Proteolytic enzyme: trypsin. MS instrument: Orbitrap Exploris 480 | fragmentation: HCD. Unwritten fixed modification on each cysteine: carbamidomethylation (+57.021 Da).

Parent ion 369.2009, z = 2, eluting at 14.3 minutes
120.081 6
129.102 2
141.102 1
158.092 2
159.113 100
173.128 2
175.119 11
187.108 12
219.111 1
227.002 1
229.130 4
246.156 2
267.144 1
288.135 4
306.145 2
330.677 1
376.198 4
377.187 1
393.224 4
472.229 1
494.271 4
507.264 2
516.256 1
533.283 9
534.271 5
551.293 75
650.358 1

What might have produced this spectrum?
SVGTFAR (0.99)

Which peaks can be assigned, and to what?
imm. F at 120.08; y1-NH3 at 158.09; a2 at 159.11; y1 at 175.12; b2 at 187.11; internal-FA at 219.11; y2-NH3 at 229.13; y2 at 246.16; y5-H2O++ at 267.14; internal-GTF-H2O at 288.14; internal-GTF at 306.15; y3-NH3 at 376.20; y3 at 393.22; y4 at 494.27; y5-H2O at 533.28; y5-NH3 at 534.27; y5 at 551.29; y6 at 650.36

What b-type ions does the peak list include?
b2.

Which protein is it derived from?
Metastasis-associated protein MTA1 (MTA1, Q13330), residues 219 to 225.